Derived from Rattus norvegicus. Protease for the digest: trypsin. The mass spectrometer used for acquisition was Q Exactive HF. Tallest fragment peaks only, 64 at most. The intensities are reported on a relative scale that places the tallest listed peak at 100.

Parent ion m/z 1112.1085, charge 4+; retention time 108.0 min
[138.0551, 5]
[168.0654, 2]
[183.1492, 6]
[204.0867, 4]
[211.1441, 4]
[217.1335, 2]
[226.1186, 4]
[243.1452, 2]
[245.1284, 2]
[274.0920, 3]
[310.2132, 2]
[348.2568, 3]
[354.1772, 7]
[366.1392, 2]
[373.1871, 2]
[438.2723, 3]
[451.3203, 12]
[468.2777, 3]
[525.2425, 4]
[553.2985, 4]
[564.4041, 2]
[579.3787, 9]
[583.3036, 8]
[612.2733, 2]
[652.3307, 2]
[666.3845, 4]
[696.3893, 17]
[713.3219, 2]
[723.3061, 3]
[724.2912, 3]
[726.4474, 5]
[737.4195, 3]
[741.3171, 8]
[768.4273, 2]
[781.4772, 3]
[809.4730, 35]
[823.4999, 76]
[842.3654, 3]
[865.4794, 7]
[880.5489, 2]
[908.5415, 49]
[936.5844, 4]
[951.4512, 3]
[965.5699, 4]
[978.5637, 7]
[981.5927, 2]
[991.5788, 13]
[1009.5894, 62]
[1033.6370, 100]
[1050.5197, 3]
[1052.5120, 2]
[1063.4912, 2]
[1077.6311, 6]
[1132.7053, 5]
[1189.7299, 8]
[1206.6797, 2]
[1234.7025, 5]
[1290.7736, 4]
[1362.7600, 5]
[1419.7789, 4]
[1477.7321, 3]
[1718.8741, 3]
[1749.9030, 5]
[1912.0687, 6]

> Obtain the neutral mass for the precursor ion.
Neutral mass = 4 × (m/z − 1.00728) = 4444.405 Da.

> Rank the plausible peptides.
1. [+304.2071]-YDLLVTPQQGNSEPIVQDLAQLVEEATGVPLPFQK[+304.2071], 0.99

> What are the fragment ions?
183.1492 → int(PI-CO)
211.1441 → int(PI)
217.1335 → int(PF-CO)
226.1186 → int(PQ)
245.1284 → int(PF)
310.2132 → int(PIV)
354.1772 → int(PQQ)
373.1871 → int(PFQ)
438.2723 → int(PIVQ)
451.3203 → y1
468.2777 → b1
525.2425 → int(PQQGN)
553.2985 → int(PIVQD)
579.3787 → y2
583.3036 → b2
612.2733 → int(PQQGNS)
666.3845 → int(PIVQDL)
696.3893 → b3
726.4474 → y3
737.4195 → y11-NH3++
781.4772 → a4
809.4730 → b4
823.4999 → y4
880.5489 → a5
908.5415 → b5
936.5844 → y5
981.5927 → a6
991.5788 → b6-H2O
1009.5894 → b6
1033.6370 → y6
1132.7053 → y7
1189.7299 → y8
1234.7025 → b8
1290.7736 → y9
1362.7600 → b9
1419.7789 → b10
1749.9030 → b13

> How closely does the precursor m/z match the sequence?
Taking 1112.1079 as the calculated m/z, the error equals +0.5 ppm.

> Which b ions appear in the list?
b1, b2, b3, b4, b5, b6, b8, b9, b10 and b13.

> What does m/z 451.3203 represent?
The annotation at m/z 451.3203 is y1, which stands for the last residue (K), charge 1+.

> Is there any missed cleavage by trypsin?
Missed sites: 0.